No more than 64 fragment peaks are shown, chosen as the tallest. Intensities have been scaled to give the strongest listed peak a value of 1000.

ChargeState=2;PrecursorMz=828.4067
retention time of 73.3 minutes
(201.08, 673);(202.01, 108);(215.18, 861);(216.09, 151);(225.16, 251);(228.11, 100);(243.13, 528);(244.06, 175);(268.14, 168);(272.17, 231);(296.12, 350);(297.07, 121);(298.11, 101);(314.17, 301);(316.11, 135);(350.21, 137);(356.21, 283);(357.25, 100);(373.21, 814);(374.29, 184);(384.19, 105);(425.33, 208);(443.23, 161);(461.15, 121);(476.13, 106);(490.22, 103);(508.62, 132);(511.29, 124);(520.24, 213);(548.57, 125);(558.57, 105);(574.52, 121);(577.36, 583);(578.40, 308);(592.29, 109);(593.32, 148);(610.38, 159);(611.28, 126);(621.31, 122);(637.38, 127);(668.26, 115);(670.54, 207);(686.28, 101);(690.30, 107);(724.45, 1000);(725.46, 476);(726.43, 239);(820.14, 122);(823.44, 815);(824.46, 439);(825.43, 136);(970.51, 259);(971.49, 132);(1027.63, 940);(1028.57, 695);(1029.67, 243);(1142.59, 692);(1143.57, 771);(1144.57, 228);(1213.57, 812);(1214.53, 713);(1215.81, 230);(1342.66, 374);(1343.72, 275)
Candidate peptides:
1. ELAEADGFVFGFPTR [99%]
PTMs: none
Elemental formula: C77H110N18O23
Precursor mass error: -0.2 ppm
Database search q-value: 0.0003
Measured neutral mass: 1654.799 Da
Termini: one end was not made by the enzyme
Annotation: 215.18 = a2, 225.16 = b2-H2O, 243.13 = b2, 296.12 = b3-H2O, 314.17 = b3, 356.21 = y3-NH3, 357.25 = y3-NH3 13C, 373.21 = y3, 374.29 = y3 13C, 443.23 = b4, 520.24 = y4, 577.36 = y5, 668.26 = b7-H2O, 686.28 = b7, 724.45 = y6, 725.46 = y6 13C, 823.44 = y7, 824.46 = y7 13C, 970.51 = y8, 971.49 = y8 13C, 1027.63 = y9, 1028.57 = y9 13C, 1142.59 = y10, 1213.57 = y11, 1214.53 = y11 13C, 1342.66 = y12, 1343.72 = y12 13C

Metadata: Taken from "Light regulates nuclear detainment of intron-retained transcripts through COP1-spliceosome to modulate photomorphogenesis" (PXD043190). Species of origin: Arabidopsis thaliana. Conditions of this sample: genotype: DCS5 overexpression (YFP tag); treatment: immunoprecipitation bait DCS5 (YFP tag). Protease: trypsin. Run on Orbitrap Fusion, fragmented with HCD. Fragment m/z values are accurate only to about 0.5.